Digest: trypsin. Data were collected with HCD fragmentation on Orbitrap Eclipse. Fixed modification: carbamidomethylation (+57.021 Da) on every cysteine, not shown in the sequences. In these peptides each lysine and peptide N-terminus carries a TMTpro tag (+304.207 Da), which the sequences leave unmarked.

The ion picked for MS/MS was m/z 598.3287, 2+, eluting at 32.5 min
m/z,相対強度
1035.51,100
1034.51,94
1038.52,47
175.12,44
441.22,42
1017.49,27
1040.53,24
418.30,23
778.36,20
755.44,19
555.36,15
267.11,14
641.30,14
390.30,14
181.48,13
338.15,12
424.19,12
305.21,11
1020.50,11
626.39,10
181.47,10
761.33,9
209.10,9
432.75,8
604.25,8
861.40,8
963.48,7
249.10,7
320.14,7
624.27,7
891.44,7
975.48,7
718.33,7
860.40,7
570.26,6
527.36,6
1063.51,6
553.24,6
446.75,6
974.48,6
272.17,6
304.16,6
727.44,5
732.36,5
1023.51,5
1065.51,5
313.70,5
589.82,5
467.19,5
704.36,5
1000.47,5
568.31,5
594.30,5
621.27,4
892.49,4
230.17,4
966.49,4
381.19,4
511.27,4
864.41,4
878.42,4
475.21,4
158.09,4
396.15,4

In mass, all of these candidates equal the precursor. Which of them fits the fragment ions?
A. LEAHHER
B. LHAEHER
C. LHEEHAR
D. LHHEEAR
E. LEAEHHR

Answer: B, LHAEHER.

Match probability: 0.99
Marked peaks: 175.12 [y1 +R], 304.16 [y2 +E], 441.22 [y3 +H], 570.26 [y4 +E], 641.30 [y5 +A], 778.36 [y6 +H], 418.30 [b1 +L], 555.36 [b2 +H], 626.39 [b3 +A], 755.44 [b4 +E], 892.49 [b5 +H], 446.75 [b5++], 511.27 [b6++ +E], 158.09 [y1-NH3], 424.19 [y3-NH3], 553.24 [y4-NH3], 624.27 [y5-NH3], 761.33 [y6-NH3], 390.30 [a1], 527.36 [a2], 727.44 [a4], 589.82 [p-NH3++], 320.14 [int(HAE-H2O)], 338.15 [int(HAE)], 396.15 [int(EHE)], 467.19 [int(AEHE)], 475.21 [int(HAEH)], 305.21 [cleaved tag]